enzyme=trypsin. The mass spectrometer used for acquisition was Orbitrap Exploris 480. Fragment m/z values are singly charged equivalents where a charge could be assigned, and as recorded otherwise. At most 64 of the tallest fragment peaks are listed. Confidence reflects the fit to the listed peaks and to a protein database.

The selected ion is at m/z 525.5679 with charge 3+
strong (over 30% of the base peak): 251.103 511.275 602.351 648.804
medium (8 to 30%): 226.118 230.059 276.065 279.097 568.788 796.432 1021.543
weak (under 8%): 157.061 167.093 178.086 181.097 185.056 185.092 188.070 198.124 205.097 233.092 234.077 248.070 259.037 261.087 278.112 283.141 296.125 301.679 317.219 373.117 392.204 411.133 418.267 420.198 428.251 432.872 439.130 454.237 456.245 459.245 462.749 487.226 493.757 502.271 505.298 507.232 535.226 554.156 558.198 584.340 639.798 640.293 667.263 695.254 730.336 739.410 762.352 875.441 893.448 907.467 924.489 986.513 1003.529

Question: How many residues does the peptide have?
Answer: The peptide has 14 residues.

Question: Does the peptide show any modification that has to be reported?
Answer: Yes, it is modified: deamidation on N1 and carbamidomethylation on C3.

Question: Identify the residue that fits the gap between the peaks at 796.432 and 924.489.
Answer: A gap of 128.057 fits glutamine (Q), residue mass 128.059.

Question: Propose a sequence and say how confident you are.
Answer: N(+0.98)YC(+57.02)DPQGHPSTGLK
Probability correct: 0.99

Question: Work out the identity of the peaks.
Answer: 185.09 int PS, 198.12 int PQ-CO, 226.12 int PQ, 248.07 int C(+57.02)D-CO, 251.10 a2, 261.09 b2-H2O, 276.07 int C(+57.02)D, 279.10 b2, 283.14 int PQG, 301.68 y6^2, 317.22 y3, 373.12 int C(+57.02)DP, 411.13 a3, 418.27 y4, 420.20 int PQGH, 432.87 y12^3, 439.13 b3, 454.24 y9-NH3^2, 456.25 int PSTGL, 462.75 y9^2, 487.23 y13^3, 502.27 y10-H2O^2, 505.30 y5, 511.28 y10^2, 554.16 b4, 568.79 y11^2, 584.34 y6-H2O, 602.35 y6, 639.80 y12-H2O^2, 640.29 y12-NH3^2, 648.80 y12^2, 730.34 y13^2, 739.41 y7, 796.43 y8, 907.47 y9-NH3, 924.49 y9, 1003.53 y10-H2O, 1021.54 y10